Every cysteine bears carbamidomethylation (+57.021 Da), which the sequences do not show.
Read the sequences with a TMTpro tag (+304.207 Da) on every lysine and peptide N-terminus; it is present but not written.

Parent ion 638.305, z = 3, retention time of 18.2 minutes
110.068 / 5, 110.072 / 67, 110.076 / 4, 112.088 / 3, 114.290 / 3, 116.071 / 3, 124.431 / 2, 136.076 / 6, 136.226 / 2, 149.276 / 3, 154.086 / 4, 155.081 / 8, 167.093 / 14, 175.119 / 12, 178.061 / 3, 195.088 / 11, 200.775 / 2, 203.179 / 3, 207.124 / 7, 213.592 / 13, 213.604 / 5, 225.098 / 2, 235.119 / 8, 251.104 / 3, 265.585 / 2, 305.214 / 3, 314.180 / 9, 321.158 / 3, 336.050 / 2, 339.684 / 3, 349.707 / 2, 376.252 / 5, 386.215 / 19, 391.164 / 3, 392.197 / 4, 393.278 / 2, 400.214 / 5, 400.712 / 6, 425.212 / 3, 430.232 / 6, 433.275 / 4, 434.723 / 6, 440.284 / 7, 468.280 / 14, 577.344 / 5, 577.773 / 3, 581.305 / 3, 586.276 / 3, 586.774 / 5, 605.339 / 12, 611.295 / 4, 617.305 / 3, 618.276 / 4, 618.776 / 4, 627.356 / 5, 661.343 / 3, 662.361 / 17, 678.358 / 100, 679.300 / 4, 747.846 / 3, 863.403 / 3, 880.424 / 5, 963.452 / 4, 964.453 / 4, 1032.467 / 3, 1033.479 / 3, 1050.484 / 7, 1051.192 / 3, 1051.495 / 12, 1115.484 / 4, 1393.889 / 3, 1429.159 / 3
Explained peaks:
- 110.072: immonium H
- 112.088: immonium R-NH3
- 136.076: immonium Y
- 155.081: int. PG
- 167.093: int. HG-CO
- 175.119: y1
- 195.088: int. HG
- 225.098: int. HS
- 251.104: int. SY
- 305.214: intact tag
- 321.158: y2-NH3
- 339.684: y6++
- 400.214: b4++
- 425.212: y3
- 434.723: b5-H2O++
- 440.284: a1
- 468.280: b1
- 577.344: a2
- 581.305: y5
- 605.339: b2
- 618.276: b8++
- 618.776: b8++ isotope
- 662.361: b3
- 678.358: y6
- 880.424: y8
- 963.452: y9-CH4SO
- 964.453: y9-CH4SO isotope
- 1033.479: b6
- 1050.484: y10-CH4SO
First choice: YHGHSM[+15.9949]SDPGVSYR (99%)
Modifications: oxidation on M6
Theoretical neutral mass: 1911.8858 Da
Intensity explained: 64%
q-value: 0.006

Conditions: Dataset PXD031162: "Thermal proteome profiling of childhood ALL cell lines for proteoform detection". Organism of origin: Homo sapiens. The peptides come from proteins digested with trypsin. Acquisition details: instrument Q Exactive HF, fragmentation HCD.